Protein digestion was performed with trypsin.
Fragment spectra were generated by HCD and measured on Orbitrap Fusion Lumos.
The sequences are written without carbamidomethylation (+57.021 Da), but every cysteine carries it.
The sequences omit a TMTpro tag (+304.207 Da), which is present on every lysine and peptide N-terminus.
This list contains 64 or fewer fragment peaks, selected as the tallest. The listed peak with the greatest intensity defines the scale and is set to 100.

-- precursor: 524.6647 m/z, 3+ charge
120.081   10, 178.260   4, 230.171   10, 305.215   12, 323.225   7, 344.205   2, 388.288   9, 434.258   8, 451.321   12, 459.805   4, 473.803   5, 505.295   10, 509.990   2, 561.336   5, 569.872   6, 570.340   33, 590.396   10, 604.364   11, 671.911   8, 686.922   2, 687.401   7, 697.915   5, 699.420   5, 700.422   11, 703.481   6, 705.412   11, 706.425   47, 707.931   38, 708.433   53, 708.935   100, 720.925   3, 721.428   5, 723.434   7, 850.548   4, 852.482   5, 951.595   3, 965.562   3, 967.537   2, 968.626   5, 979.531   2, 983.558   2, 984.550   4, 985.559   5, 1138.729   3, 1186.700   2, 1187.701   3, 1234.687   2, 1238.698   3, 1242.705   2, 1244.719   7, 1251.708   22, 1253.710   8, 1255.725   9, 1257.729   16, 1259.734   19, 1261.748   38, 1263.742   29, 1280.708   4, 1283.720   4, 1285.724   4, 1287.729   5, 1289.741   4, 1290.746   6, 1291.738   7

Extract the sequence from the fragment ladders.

The neutral mass of the precursor (m/z 524.6647, 3+) is 1570.972 Da.

y fragments, read from the C-terminus, starting with one water and one proton (19.018):
y1 451.321: +432.303 = K(+304.21)
y? 968.626: +517.305 = a stretch of undetermined residues
y? 1138.729: +170.103 = a gap consistent with A + V, or G + L/I
Intact peptide (MH+) less the final y ion: 433.25 = E with the terminal +304.21

The b series is read from the N-terminus and starts from a proton (1.007):
b1 434.258: +433.251 = E with the terminal +304.21
b2 505.295: +71.037 = A
b3 604.364: +99.069 = V
b4 705.412: +101.048 = T
b5 852.482: +147.070 = F
b6 965.562: +113.080 = L/I
(MH+ - H2O) less the final b ion: 588.41 = a gap consistent with K(+304.21) + R

Between the cleavages of b 965.562 and y 451.321, by the precursor mass: 156.10 = R

Result: EAVTFLRK, 1570.969 Da (calculated). The steps do not tell L from I, so the letters chosen there are not shown by the ladders.

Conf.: 99%
What each peak is: whole tag = 305.215, y1 = 451.321, b3 = 604.364, b4 = 705.412, b2 = 505.295, y2-NH3 = 590.396, imm F = 120.081, b1 = 434.258, b4-H2O = 687.401, y3-NH3 = 703.481, y7²⁺ = 569.872, b7²⁺ = 561.336, y5 = 968.626, b5 = 852.482, y4-NH3 = 850.548, y7 = 1138.729, y5-NH3 = 951.595, b6 = 965.562